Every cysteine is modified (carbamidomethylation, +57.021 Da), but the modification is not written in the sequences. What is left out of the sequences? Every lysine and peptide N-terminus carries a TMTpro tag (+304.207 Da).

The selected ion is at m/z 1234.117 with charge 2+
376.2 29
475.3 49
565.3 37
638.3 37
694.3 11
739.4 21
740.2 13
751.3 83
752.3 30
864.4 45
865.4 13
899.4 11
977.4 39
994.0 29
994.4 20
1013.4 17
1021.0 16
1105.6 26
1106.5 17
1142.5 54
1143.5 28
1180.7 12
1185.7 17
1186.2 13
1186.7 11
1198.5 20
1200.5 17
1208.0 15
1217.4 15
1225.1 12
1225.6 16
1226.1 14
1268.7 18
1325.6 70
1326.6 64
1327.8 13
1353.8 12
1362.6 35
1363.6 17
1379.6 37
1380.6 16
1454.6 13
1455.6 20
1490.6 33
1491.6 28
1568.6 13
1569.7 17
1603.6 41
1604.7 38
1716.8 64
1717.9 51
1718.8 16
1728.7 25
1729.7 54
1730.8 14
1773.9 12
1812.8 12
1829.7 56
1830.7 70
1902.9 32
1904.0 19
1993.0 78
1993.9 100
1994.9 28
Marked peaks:
565.3	y4
694.3	y5 +E
751.3	y6 +G
864.4	y7 +L
977.4	y8 +L
1105.6	y9 +Q
1268.7	y10 +Y
1325.6	y11 +G
1454.6	y12 +E
1568.6	y13 +N
1728.7	y14 +C
1829.7	y15 +T
1993.0	y16 +Y
376.2	b1 +A
475.3	b2 +V
638.3	b3 +Y
739.4	b4 +T
899.4	b5 +C
1013.4	b6 +N
1142.5	b7 +E
1362.6	b9 +GY
1490.6	b10 +Q
1603.6	b11 +L
1716.8	b12 +L
1773.9	b13 +G
1902.9	b14 +E
1812.8	y15-NH3
1225.1	p-H2O²⁺
740.2	b4 iso1
752.3	y6 iso1
865.4	y7 iso1
1106.5	y9 iso1
1143.5	b7 iso1
1326.6	y11 iso1
1363.6	b9 iso1
1491.6	b10 iso1
1604.7	b11 iso1
1717.9	b12 iso1
1830.7	y15 iso1
1904.0	b14 iso1
1993.9	y16 iso1
Leading candidate: AVYTCNEGYQLLGEINYR - 0.99
Calculated mass: 2466.2174 Da; Bond coverage: 14 of 17; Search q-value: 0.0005; Measured neutral mass: 2466.219 Da

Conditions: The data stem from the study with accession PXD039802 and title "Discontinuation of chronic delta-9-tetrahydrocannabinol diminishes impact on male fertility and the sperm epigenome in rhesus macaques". This sample is of Macaca mulatta origin. Seminal fluid proteins digested on S-Trap micro with trypsin, labelled with TMTpro 18-plex in two plexes with pooled references; 2D reversed-phase fractionation (20 fractions), 140-min LC, Orbitrap Fusion SPS-MS3. Recorded for this sample: run type: fraction series; material: seminal fluid; mixed conditions: pre-THC, moderate THC, heavy THC and post-discontinuation samples plus pooled reference. Peptides were produced with trypsin as the protease. Mass spectrometer: Orbitrap Fusion. Fragment masses are of low resolution, good to about 0.5 m/z.